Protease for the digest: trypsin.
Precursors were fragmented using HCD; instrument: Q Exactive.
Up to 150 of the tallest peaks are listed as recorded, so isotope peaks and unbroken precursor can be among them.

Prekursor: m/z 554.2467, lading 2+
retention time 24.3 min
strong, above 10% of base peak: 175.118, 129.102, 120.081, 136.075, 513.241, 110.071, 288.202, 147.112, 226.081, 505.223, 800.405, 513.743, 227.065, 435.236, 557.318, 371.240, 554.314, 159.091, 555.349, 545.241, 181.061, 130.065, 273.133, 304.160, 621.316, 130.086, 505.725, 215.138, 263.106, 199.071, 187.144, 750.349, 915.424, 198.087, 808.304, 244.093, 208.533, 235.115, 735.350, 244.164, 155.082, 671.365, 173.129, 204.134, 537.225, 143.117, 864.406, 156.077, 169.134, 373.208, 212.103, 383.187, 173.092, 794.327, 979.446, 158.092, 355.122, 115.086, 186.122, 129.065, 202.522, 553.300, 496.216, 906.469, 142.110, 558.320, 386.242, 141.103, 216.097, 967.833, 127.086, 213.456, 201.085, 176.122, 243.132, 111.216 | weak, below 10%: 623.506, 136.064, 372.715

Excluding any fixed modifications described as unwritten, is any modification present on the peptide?
Yes, oxidation on M6.

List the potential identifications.
QDENWM[Oxidation]LR
Estimated probability: 0.99

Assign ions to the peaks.
175.118 y1, 288.202 y2, 226.081 b2-H2O, 800.405 y6-CH4SO, 227.065 b2-NH3, 435.236 y3, 557.318 y4-CH4SO, 371.240 y3-CH4SO, 159.091 imm W, 545.241 precursor-H2O^2, 621.316 y4, 915.424 y7-CH4SO, 244.093 b2, 735.350 y5, 671.365 y5-CH4SO, 864.406 y6, 158.092 y1-NH3, 355.122 b3-H2O, 558.320 y4-CH4SO isotope, 216.097 a2, 176.122 y1 isotope

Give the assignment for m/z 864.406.
The ion at m/z 864.406 is y6, corresponding to the last 6 residues (ENWMLR), charge 1+.

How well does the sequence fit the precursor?
By calculation the m/z is 554.2480, which means an error of -2.4 ppm.